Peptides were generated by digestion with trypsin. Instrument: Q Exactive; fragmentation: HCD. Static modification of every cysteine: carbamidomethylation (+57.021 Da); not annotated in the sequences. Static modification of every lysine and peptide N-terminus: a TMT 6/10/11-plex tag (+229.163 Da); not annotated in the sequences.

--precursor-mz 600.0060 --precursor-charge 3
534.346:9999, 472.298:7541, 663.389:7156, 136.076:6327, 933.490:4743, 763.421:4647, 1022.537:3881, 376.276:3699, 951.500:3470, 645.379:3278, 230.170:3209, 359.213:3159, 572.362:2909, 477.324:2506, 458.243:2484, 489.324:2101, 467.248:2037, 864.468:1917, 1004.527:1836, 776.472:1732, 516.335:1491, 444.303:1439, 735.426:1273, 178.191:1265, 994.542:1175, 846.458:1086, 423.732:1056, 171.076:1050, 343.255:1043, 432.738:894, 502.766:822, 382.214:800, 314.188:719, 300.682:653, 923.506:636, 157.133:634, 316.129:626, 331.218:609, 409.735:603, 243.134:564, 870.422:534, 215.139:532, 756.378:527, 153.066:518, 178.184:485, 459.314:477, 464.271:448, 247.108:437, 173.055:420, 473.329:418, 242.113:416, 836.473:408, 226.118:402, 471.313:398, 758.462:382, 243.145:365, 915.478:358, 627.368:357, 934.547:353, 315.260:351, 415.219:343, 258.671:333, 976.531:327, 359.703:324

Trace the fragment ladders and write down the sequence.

For precursor m/z 600.0060 and charge 3+: neutral mass 1796.996 Da.

y series | from C-terminus | start H2O + H+ (19.018):
y1 376.276: +357.258 = K(+229.16)
y2 477.324: +101.048 = T
y3 534.346: +57.022 = G
y4 663.389: +129.043 = E
y5 776.472: +113.083 = L/I
y7 934.547: +158.075 = perhaps A + S, or G + T (order unknown)
Remainder from the last y ion to MH+: 863.46 = an unassigned stretch

b ladder, starting at 1.007 for a proton, read from the N-terminus:
b1 343.255: +342.248 = L/I with the terminal +229.16
b2 472.298: +129.043 = E
b4 763.421: +291.123 = perhaps Q + Y (order unknown)
b5 864.468: +101.047 = T
b6 951.500: +87.032 = S
b7 1022.537: +71.037 = A

Together the steps give LE[gap 291.123]TSALEGTK, with each open stretch written as its mass. L stands for leucine or isoleucine, which have the same mass.

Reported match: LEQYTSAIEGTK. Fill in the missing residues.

The gap of 291.123 is QY, calculated 291.122.
Calculated mass 1796.993 Da; observed 1796.996 Da.

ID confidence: 99%
Explained peaks: {"y3": 534.346, "b2": 472.298, "y4": 663.389, "imm Y": 136.076, "b6-18": 933.490, "b4": 763.421, "b7": 1022.537, "y1": 376.276, "b6": 951.500, "y4-18": 645.379, "whole tag": 230.170, "a3": 572.362, "y2": 477.324, "b5": 864.468, "b7-18": 1004.527, "y5": 776.472, "y3-18": 516.335, "a2": 444.303, "a4": 735.426, "a7": 994.542, "b5-18": 846.458, "b1": 343.255, "a6": 923.506, "int. IE": 243.134, "int. IE-28": 215.139, "y2-18": 459.314, "a5": 836.473, "y5-18": 758.462, "y7": 934.547, "a1": 315.260, "y3-18^2": 258.671}